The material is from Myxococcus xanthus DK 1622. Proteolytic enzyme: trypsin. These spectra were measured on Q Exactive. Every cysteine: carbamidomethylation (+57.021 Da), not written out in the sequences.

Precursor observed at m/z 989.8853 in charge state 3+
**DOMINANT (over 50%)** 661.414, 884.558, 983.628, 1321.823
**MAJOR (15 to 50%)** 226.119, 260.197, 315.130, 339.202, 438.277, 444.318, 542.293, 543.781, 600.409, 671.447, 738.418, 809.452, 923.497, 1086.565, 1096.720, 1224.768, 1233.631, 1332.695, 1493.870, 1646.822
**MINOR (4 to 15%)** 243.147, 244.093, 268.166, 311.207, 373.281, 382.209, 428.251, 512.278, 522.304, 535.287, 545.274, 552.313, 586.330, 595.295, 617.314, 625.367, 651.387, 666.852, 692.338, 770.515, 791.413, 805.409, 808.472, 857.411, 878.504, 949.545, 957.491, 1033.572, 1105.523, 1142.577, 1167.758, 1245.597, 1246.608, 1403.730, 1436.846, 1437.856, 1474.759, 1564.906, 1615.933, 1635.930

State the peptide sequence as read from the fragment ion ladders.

A precursor at m/z 989.8853 with charge 3+ means a neutral mass of 2966.634 Da.

The y ladder begins at 19.018 (water plus a proton) and is read from the C-terminus:
y2 260.197: +241.179 = a gap consistent with K + L/I
y3 373.281: +113.084 = L/I
y4 444.318: +71.037 = A
y? 600.409: +156.091 = a gap consistent with R, or G + V
y? 671.447: +71.038 = A
y? 770.515: +99.068 = V
y? 884.558: +114.043 = N
y? 983.628: +99.070 = V
y? 1096.720: +113.092 = L/I
y? 1167.758: +71.038 = A
y? 1224.768: +57.010 = G
y? 1321.823: +97.055 = P
y? 1436.846: +115.023 = D
y? 1493.870: +57.024 = G
y? 1564.906: +71.036 = A
y? 1635.930: +71.024 = A
Last y ion to whole peptide (MH+): 1331.71 = an unassigned stretch

In the b series, reading runs from the N-terminus and begins at a proton (1.007):
b2 243.147: +242.140 = a gap consistent with E + L/I, or K + N
b? 542.293: +299.146 = a gap consistent with L/I + W
b? 738.418: +196.125 = a gap consistent with P + V
b? 809.452: +71.034 = A
b? 923.497: +114.045 = N
b? 1086.565: +163.068 = Y
b? 1233.631: +147.066 = F
b? 1332.695: +99.064 = V
b? 1403.730: +71.035 = A
b? 1474.759: +71.029 = A
b? 1646.822: +172.063 = a gap consistent with D + G

Result: {242.140}{299.146}{196.125}ANYFVAAGDPGALVNVA{156.091}AL{241.179}, incomplete where a mass is shown. Read L as L or I.

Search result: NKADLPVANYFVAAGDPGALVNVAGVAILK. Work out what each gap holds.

NK weighs 242.138, for the gap of 242.140.
ADL weighs 299.148, for the gap of 299.146.
PV weighs 196.121, for the gap of 196.125.
GV weighs 156.090, for the gap of 156.091.
LK weighs 241.179, for the gap of 241.179.
Whole peptide: calculated 2966.623 Da, measured 2966.634.

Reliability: high
What each peak is:
ion	m/z
y2	260.197
y3	373.281
y4	444.318
y6	600.409
y7	671.447
y8	770.515
y9	884.558
y10	983.628
y11	1096.720
y12	1167.758
y13	1224.768
y14	1321.823
y14^2	661.414
y15	1436.846
y16	1493.870
y17	1564.906
y18	1635.930
b2	243.147
b5	542.293
b7	738.418
b8	809.452
b9	923.497
b10	1086.565
b10^2	543.781
b11	1233.631
b11^2	617.314
b12	1332.695
b12^2	666.852
b13	1403.730
b14	1474.759
b16	1646.822
b2-NH3	226.119
int(AGD)	244.093
int(PVA)	268.166
int(AAGD)	315.130
int(PGAL)	339.202
int(PVAN)	382.209
int(KADL)	428.251
int(PVANY)	545.274
int(PGALVN)	552.313
int(PVANYF)	692.338
y15+i	1437.856